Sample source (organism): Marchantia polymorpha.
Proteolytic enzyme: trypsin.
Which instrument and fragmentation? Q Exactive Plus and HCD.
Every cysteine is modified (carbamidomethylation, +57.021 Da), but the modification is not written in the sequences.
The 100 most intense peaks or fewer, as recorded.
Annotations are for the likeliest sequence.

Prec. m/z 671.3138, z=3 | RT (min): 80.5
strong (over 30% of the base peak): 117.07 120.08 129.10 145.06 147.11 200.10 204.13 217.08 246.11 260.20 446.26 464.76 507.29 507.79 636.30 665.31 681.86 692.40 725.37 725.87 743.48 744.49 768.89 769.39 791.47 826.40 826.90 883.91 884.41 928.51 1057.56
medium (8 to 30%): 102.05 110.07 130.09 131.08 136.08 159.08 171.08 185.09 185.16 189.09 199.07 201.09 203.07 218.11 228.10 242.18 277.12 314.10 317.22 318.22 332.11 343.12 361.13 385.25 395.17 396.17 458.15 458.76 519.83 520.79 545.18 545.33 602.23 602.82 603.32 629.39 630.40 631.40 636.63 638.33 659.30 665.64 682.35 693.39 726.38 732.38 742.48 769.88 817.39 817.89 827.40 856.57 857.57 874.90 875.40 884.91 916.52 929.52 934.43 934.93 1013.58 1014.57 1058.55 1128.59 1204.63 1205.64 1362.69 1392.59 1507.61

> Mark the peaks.
147.11	y1
260.20	y2
446.26	y4
545.33	y5
692.40	y6
791.47	y7
464.76	y8(2+)
1057.56	y9
1204.63	y10
602.82	y10(2+)
1362.69	y12
681.86	y12(2+)
725.37	y13(2+)
768.89	y14(2+)
826.40	y15(2+)
883.91	y16(2+)
934.43	y17(2+)
145.06	b2
246.11	b3
361.13	b4
129.10	y1-H2O
130.09	y1-NH3
242.18	y2-H2O
817.39	y15-H2O(2+)
817.89	y15-NH3(2+)
874.90	y16-H2O(2+)
228.10	b3-H2O
343.12	b4-H2O
458.15	b5-H2O
545.18	b6-H2O
602.23	b12-H2O(2+)
117.07	a2
218.11	a3
665.31	precursor-H2O(3+)
131.08	internal GT-CO
159.08	internal GT
189.09	internal TD-CO
199.07	internal TD-H2O
203.07	internal DS
217.08	internal TD
277.12	internal FE
314.10	internal TDD-H2O
332.11	internal TDD
102.05	immonium E
110.07	immonium H
120.08	immonium F
603.32	y10(2+) 13C
665.64	precursor-H2O(3+) 13C
682.35	y12(2+) 13C
693.39	y6 13C
725.87	y13(2+) 13C
726.38	y13(2+) 13C2
769.39	y14(2+) 13C
769.88	y14(2+) 13C2
826.90	y15(2+) 13C
827.40	y15(2+) 13C2
875.40	y16-H2O(2+) 13C
884.41	y16(2+) 13C
884.91	y16(2+) 13C2
934.93	y17(2+) 13C
1205.64	y10 13C

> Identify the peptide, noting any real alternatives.
SGTDDSSSAFEHVFVGEIK, 0.99

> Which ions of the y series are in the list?
y1, y2, y4, y5, y6, y7, y8, y9, y10, y12, y13, y14, y15, y16 and y17.

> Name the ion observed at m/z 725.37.
m/z 725.37 is due to y13(2+), that is, the last 13 residues (SSAFEHVFVGEIK), charge 2+.